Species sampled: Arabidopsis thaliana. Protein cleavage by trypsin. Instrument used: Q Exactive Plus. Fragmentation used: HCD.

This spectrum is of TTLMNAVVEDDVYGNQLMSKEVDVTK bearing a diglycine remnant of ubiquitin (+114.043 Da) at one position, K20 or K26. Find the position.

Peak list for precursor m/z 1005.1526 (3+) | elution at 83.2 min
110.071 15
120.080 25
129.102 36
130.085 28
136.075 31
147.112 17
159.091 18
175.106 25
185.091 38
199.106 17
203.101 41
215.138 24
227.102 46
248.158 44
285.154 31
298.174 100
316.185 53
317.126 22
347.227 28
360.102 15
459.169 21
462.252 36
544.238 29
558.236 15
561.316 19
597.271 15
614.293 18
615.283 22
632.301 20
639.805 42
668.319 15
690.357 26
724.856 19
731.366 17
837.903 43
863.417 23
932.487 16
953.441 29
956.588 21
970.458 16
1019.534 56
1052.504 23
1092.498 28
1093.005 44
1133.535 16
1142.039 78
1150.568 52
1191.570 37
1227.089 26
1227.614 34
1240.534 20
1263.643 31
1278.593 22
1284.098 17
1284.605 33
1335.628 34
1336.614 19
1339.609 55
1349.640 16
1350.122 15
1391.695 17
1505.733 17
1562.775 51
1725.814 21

So it is K20: TTLMNAVVEDDVYGNQLMSK[+114.0429]EVDVTK. The modification must be on K20, not on K26, to fit y2 at 248.158, y3 at 347.227 and y4 at 462.252.

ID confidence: secure
Explained peaks:
b3-H2O	298.174
y19++	1142.039
y8	1019.534
b3	316.185
y9	1150.568
y13	1562.775
y2	248.158
y18++ M+1	1093.005
b2	203.101
b2-H2O	185.091
y20++	1191.570
y1-H2O	129.102
y4	462.252
y22++ M+1	1284.605
internal-NAV	285.154
y10	1263.643
Imm-Y	136.075
b5-NH3	544.238
y18++	1092.498
y3	347.227
y1-NH3	130.085
y6	690.357
b21++	1227.089
a2	175.106
internal-TL	215.138
y14++	863.417
internal-MNA	317.126
b6-NH3	615.283
internal-VEDD	459.169
y14	1725.814
b6	632.301
y5	561.316
b6-H2O	614.293
y22++	1284.098
y1	147.112
b7	731.366
y11	1391.695
y12	1505.733
y9-NH3	1133.535
y16++	970.458
y23++	1349.640
y7	932.487
internal-EDD	360.102